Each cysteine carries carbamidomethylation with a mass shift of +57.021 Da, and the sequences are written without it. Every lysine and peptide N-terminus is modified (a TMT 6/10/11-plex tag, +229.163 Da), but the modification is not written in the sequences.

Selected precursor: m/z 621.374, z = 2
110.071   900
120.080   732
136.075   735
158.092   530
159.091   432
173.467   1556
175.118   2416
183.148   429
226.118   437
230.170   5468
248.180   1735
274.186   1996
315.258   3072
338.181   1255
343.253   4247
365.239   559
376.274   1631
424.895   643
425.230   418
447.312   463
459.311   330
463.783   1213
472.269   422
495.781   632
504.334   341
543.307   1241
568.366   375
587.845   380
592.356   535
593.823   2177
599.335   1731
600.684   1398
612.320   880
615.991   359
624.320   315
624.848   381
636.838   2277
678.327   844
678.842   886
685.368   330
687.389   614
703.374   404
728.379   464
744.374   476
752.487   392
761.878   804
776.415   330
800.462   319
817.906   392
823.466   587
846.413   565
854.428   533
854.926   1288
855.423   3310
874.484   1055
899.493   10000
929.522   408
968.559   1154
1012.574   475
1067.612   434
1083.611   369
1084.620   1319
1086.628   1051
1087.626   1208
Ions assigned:
y1: 175.118
y2: 274.186
y8: 899.493
b1: 343.253
b3: 568.366
b5: 752.487
b7: 968.559
y1-NH3: 158.092
a1: 315.258
tag ion: 230.170
Hits:
1. IPQLASEVR: 98%
Modified residues: only the fixed ones | Calculated monoisotopic mass: 1240.7342 Da | Matched intensity: 40% | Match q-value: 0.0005 | Protein: Actin cytoskeleton-regulatory complex protein PAN1 (CTHT_0023240, G0S4R3) | Observed mass: 1240.733 Da | Residues whose order the peaks leave open: P2-Q3, L4-A5, S6-E7

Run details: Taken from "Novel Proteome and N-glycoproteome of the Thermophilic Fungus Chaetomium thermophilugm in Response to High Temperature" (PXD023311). The sample is from Thermochaetoides thermophila. Experimental condition: strain: CGMCC 3.17990; material: mycelium; medium: CCM medium; time: 3 days growth; temperature: 30, 50 and 55 °C mixed in one TMT set; fraction: 13. Protein digestion was performed with trypsin. Acquisition: HCD on Q Exactive Plus.